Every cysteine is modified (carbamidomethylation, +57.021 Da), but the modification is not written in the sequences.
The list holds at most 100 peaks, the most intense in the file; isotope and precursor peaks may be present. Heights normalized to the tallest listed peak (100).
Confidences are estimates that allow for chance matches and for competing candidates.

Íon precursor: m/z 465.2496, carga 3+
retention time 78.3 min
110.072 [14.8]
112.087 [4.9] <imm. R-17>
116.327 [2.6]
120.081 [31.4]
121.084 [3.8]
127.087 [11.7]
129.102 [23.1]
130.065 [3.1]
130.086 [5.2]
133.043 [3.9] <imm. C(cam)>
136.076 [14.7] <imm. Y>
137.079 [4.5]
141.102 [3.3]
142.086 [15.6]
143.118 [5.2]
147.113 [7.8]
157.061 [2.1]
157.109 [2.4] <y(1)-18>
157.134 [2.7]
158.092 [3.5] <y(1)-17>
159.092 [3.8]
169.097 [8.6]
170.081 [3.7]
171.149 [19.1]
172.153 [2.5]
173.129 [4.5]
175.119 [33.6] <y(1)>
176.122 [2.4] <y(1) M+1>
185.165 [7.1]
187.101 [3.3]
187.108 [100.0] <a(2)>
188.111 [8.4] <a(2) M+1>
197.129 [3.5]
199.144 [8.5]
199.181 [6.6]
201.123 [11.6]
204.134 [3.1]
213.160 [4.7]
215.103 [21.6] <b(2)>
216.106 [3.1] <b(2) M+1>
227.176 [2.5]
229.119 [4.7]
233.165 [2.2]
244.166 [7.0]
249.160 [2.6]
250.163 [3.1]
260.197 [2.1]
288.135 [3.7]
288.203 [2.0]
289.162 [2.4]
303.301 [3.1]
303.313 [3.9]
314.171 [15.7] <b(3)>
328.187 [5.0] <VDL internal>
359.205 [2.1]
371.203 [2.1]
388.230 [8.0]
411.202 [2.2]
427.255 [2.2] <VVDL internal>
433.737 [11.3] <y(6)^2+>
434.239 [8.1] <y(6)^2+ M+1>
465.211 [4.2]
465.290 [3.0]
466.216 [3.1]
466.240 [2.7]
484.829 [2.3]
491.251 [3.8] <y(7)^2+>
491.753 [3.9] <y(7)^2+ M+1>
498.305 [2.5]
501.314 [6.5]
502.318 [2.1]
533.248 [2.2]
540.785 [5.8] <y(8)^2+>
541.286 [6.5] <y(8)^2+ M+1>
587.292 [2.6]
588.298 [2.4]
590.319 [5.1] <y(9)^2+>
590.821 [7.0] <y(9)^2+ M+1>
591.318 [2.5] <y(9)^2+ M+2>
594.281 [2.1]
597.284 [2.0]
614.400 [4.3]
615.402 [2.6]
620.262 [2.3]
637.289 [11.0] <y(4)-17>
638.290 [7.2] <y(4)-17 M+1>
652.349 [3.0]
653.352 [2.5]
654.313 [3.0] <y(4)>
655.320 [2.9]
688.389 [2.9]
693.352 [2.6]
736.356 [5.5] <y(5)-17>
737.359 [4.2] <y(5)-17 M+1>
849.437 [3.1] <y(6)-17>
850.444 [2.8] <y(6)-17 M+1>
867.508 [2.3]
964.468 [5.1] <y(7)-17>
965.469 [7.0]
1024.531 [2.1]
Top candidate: DVVVDLVCYRR [near certain]
Modified residues: only the fixed ones
Chemical formula: C60H100N18O18S
Mass error: +6.2 ppm
Cleavages seen: 6 of 10
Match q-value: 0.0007
Observed mass: 1392.727 Da

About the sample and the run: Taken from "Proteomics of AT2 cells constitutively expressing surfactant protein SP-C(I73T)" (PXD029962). Source species: Mus musculus. Sample details: strain: C57BL/6J; material: isolated lung alveolar type 2 cells; genotype: wild type (WT/CreERT). The protein sample was treated with trypsin for digestion. Recorded with HCD fragmentation (instrument: Q Exactive HF).